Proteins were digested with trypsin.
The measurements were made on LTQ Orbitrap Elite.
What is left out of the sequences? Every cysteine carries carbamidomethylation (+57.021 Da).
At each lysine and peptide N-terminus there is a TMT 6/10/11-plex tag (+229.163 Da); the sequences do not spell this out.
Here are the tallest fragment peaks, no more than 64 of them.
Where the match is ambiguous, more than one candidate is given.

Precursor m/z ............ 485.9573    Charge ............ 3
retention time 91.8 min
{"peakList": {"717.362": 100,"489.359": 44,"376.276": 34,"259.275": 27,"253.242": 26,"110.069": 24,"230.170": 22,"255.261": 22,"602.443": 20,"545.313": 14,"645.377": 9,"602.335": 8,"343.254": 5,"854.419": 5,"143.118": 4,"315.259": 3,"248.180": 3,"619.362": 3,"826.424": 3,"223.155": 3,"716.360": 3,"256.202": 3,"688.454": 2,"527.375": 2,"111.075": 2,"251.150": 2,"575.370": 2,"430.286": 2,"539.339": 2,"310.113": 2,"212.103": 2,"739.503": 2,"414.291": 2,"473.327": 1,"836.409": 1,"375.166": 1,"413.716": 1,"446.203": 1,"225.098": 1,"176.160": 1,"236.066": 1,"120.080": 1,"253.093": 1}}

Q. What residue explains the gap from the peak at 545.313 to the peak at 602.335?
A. The separation is 57.022, consistent with glycine (G) at residue mass 57.021.

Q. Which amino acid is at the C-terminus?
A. The residue is lysine (K).

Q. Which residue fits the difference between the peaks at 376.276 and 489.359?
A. A difference of 113.083 is observed; it matches leucine or isoleucine (L/I), residue mass 113.084.

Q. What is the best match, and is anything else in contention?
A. LSN(deam)GDHLIK (confidence 99%)

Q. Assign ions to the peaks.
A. {"y1": 376.276, "y2": 489.359, "y3": 602.443, "y4": 739.503, "b1": 343.254, "b2": 430.286, "b3": 545.313, "b4": 602.335, "b5": 717.362, "b6": 854.419, "b6-H2O": 836.409, "a1": 315.259, "a6": 826.424, "internal HL-CO": 223.155, "internal DH-CO": 225.098, "internal HL": 251.150, "internal DH": 253.093, "internal GDH": 310.113, "tag ion": 230.170}

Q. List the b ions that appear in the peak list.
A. b1, b2, b3, b4, b5 and b6.

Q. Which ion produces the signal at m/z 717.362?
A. The ion b5 accounts for m/z 717.362: the first 5 residues (LSNGD), charge 1+.

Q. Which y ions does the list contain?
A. y1, y2, y3 and y4.